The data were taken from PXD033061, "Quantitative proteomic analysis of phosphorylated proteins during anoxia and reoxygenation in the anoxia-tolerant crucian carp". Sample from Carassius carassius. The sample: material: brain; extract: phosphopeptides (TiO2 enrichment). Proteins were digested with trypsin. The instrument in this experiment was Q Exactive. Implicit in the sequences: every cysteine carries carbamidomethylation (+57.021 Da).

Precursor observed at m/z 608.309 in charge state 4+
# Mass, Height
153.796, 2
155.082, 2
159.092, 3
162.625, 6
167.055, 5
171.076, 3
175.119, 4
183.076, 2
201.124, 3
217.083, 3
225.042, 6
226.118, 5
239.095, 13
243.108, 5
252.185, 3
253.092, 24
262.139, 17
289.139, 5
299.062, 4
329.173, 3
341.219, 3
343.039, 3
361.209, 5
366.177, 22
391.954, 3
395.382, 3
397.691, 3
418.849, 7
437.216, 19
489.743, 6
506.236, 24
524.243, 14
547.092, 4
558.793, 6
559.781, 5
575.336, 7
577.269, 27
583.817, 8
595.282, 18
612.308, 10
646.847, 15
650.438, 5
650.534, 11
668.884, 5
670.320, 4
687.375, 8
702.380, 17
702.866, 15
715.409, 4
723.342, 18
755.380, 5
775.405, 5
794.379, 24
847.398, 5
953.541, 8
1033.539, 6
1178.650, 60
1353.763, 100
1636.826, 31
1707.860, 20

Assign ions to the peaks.
SE internal	217.083
PQ internal	226.118
QN internal	243.108
b(2)	253.092
y(2)	262.139
b(6)-H2O^2	289.139
y(3)	361.209
b(3)	366.177
b(8)^2	397.691
b(4)	437.216
b(5)-H2O	506.236
b(5)	524.243
y(5)	575.336
b(6)-H2O	577.269
b(6)	595.282
y(11)^2	646.847
b(7)	723.342
y(13)^2	775.405
b(8)	794.379
y(8)	953.541
y(10)	1178.650
y(14)	1636.826
y(15)	1707.860

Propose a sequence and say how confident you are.
DHIASAQASEQNPQHLQTLVDK - fairly high, 90%

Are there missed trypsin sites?
No, none.

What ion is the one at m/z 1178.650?
The signal at m/z 1178.650 corresponds to y(10), namely the last 10 residues (PQHLQTLVDK), charge 1+.

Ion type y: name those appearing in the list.
y2, y3, y5, y8, y10, y11, y13, y14 and y15.